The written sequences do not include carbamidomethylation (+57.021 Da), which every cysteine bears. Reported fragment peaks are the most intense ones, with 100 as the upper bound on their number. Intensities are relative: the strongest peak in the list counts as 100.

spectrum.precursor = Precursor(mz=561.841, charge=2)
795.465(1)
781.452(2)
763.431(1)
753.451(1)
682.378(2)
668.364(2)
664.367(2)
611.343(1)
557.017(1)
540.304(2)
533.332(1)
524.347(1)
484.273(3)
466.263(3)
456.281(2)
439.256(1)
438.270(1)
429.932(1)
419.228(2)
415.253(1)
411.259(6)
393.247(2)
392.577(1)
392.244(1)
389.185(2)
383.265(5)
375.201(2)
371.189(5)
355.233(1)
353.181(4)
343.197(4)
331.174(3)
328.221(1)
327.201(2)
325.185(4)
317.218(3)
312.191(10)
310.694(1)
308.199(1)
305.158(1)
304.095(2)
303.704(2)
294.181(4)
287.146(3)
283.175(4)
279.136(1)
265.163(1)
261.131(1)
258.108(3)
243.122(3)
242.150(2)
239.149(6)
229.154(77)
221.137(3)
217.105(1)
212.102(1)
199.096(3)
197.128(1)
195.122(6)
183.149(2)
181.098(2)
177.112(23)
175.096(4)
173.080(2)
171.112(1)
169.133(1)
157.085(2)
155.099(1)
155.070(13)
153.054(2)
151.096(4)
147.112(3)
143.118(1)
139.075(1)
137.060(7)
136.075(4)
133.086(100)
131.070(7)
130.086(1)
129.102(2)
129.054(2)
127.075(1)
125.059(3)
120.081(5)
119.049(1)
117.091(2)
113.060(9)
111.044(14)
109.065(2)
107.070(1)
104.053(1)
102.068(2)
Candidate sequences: {"EAGLIPTLVPL": "99%"}
Elemental formula: C53H91N11O15; Bonds covered: 6 of 10; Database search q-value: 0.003; Order not shown by the fragments: E1-G3, P6-T7, P10-L11
Peak identities:
229.154 → y2
312.191 → internal IPT
411.259 → internal PTLV
371.189 → b4
294.181 → internal IPT-H2O
343.197 → a4
353.181 → b4-H2O
484.273 → b5
466.263 → b5-H2O
258.108 → b3
682.378 → b7
664.367 → b7-H2O
456.281 → a5
242.150 → internal AGL
795.465 → b8
328.221 → y3
355.233 → internal AGLI
524.347 → y5-H2O

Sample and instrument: The sample under study is from Arabidopsis thaliana. Experimental condition: material: anthers; time: flower stage 12-15; genotype: QQS overexpression (35S:QQS-Flag); extract: anti-FLAG immunoprecipitation. Enzymatic digestion was performed using trypsin. Instrument used: LTQ. Fragmentation used: HCD.